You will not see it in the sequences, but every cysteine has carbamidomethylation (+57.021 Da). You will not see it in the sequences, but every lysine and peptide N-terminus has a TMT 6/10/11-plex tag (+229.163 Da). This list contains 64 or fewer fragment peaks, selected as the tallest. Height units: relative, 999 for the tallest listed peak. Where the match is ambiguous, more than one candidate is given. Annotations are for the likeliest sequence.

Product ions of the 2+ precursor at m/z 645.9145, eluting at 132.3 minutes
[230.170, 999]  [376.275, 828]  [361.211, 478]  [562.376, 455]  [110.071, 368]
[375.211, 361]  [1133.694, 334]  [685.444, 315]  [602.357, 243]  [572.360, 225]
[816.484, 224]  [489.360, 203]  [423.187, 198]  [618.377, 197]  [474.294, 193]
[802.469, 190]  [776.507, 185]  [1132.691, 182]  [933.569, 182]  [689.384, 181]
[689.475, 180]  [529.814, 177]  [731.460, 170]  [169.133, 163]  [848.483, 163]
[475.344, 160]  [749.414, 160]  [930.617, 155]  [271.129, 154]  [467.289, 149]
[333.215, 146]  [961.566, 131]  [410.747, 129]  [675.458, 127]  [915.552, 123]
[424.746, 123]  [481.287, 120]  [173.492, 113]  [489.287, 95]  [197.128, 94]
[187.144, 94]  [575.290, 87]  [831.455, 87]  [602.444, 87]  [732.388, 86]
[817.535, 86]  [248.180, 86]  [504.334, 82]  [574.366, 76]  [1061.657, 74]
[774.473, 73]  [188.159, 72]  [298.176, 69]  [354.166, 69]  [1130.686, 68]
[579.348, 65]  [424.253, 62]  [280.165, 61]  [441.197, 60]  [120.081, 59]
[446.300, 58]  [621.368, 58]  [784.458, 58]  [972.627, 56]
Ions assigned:
y1 +K: 376.275
y2 +I: 489.360
y3 +L: 602.444
y4 +S: 689.475
y5 +Q: 817.535
y6 +L: 930.617
b1 +M: 361.211
b2 +L: 474.294
b3 +Q: 602.357
b4 +S: 689.384
b5 +L: 802.469
b6 +I: 915.552
b5-H2O: 784.458
a1: 333.215
a2: 446.300
a5: 774.473
cleaved tag: 230.170
Candidates, best first: {"MLQSLIK": 0.99}
PTMs: only the fixed ones
Monoisotopic mass: 1289.8147 Da
Precursor mass error: -0.2 ppm
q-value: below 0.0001
Observed mass: 1289.814 Da
Residues the ladder does not order: none

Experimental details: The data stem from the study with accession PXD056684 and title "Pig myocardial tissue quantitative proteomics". Sample from Sus scrofa domesticus. The proteins underwent trypsin digestion. Peptides were fragmented with HCD and the spectra were recorded on Orbitrap Fusion.